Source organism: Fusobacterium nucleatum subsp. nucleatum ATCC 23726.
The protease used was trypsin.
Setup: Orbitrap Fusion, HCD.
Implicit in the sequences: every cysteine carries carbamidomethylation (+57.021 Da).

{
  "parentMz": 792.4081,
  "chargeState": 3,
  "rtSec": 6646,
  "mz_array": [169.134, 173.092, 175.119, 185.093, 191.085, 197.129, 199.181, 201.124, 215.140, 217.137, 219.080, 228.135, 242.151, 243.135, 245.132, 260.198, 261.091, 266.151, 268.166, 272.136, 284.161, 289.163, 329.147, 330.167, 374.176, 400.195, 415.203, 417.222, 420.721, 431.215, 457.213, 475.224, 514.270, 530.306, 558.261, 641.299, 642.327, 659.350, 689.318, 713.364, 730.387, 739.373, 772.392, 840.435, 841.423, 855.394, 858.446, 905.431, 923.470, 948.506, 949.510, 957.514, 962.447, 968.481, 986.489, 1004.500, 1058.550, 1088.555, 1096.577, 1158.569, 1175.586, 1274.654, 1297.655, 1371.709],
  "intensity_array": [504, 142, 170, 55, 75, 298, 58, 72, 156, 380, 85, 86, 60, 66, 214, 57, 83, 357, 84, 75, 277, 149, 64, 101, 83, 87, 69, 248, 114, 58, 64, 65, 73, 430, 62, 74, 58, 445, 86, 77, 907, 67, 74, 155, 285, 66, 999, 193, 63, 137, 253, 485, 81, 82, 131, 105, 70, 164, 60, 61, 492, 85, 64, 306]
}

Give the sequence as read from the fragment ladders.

Converting the precursor at m/z 792.4081 (3+) to neutral mass gives 2374.202 Da.

Take water plus a proton (19.018) as the start and read the y series from the C-terminus:
y1 175.119: +156.101 = R
y2 289.163: +114.044 = N
y3 417.222: +128.059 = Q
y4 530.306: +113.084 = L/I
y5 659.350: +129.044 = E
y6 730.387: +71.037 = A
y7 858.446: +128.059 = Q
y8 957.514: +99.068 = V
y9 1088.555: +131.041 = M
y10 1175.586: +87.031 = S
y11 1274.654: +99.068 = V
y12 1371.709: +97.055 = P
Delta mass, final y ion to intact peptide (MH+): 1003.50 = residues left unassigned

Beginning at a proton (1.007), read the b ions from the N-terminus:
b2 245.132: +244.125 = a gap that could be F + P, or L/I + M
b3 374.176: +129.044 = E
b4 475.224: +101.048 = T
b ion 905.431: +430.207 = residues left unassigned
b ion 1004.500: +99.069 = V

These steps get as far as <244.125>ET<430.207>VPVSMVQAELQNR, leaving the gaps open. L stands for leucine or isoleucine, which have the same mass.

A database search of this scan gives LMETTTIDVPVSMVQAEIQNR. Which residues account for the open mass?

- LM: calculated 244.125, observed 244.125
- TTID: calculated 430.206, observed 430.207
The peptide's calculated mass is 2374.187 Da.

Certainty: probable
Peak assignments: {"y1+": 175.119, "y2+": 289.163, "y3+": 417.222, "y4+": 530.306, "y5+": 659.350, "y6+": 730.387, "y7+": 858.446, "y8+": 957.514, "y9+": 1088.555, "y10+": 1175.586, "y11+": 1274.654, "y12+": 1371.709, "b2+": 245.132, "b3+": 374.176, "b4+": 475.224, "b8+": 905.431, "b9+": 1004.500, "y2-NH3+": 272.136, "y3-NH3+": 400.195, "y5-NH3+": 642.327, "y6-NH3+": 713.364, "y7-H2O+": 840.435, "y7-NH3+": 841.423, "y7-H2O++": 420.721, "y10-NH3+": 1158.569, "b4-H2O+": 457.213, "b5-H2O+": 558.261, "b7-H2O+": 772.392, "b9-H2O+": 986.489, "a2+": 217.137, "int VP-CO": 169.134, "int SM-CO": 191.085, "int VP": 197.129, "int TI": 215.140, "int SM": 219.080, "int VQ": 228.135, "int IQ": 242.151, "int EI": 243.135, "int ME": 261.091, "int PVS-H2O": 266.151, "int PVS": 284.161, "int QAE": 329.147, "int TID": 330.167, "int PVSM": 415.203, "int TTID": 431.215, "int PVSMV": 514.270}